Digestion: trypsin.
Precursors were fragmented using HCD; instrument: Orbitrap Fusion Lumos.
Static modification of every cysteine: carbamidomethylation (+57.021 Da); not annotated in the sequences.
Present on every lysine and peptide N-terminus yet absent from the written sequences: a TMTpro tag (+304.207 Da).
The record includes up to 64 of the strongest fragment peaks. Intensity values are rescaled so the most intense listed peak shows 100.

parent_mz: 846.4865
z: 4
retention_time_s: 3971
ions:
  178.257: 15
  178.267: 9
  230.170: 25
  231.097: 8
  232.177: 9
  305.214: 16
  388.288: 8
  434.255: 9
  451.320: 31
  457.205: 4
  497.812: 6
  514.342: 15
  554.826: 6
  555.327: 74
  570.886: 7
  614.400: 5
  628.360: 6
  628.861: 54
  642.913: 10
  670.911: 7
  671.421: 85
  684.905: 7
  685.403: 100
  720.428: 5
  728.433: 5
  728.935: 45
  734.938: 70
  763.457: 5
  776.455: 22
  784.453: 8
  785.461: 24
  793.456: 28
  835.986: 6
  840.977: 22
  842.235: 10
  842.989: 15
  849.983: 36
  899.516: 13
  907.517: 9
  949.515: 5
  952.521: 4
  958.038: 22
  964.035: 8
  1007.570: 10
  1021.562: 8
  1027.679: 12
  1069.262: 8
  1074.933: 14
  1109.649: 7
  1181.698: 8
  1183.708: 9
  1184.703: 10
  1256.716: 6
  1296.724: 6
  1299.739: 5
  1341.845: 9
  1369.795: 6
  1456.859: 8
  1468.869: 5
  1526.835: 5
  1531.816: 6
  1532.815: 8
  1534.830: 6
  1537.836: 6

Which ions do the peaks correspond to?
451.320,y1
1027.679,y4
514.342,y4 2+
570.886,y5 2+
614.400,y6 2+
642.913,y7 2+
1341.845,y8
671.421,y8 2+
1456.859,y9
728.935,y9 2+
793.456,y10 2+
842.989,y11 2+
907.517,y12 2+
958.038,y13 2+
1007.570,y14 2+
434.255,b1
497.812,b4 2+
1109.649,b5
555.327,b5 2+
1256.716,b6
628.861,b6 2+
1369.795,b7
685.403,b7 2+
1468.869,b8
734.938,b8 2+
785.461,b9 2+
849.983,b10 2+
899.516,b11 2+
964.035,b12 2+
720.428,y9-NH3 2+
784.453,y10-H2O 2+
949.515,y13-NH3 2+
776.455,b9-H2O 2+
840.977,b10-H2O 2+
842.235,precursor-NH3 4+
231.097,int TE
305.214,intact tag

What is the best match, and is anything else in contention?
1. EKGADFLVTEVEN[+0.9840]GGSLGSKK (99%)

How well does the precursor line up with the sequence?
The error is +0.9 ppm relative to the theoretical m/z of 846.4857.

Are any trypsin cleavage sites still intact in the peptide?
2, on the C-terminal side of K2 and K20.

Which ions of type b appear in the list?
b1, b4, b5, b6, b7, b8, b9, b10, b11 and b12.

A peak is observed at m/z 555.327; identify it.
m/z: 555.327 | Ion: b5 2+ | Description: the first 5 residues (EKGAD), charge 2+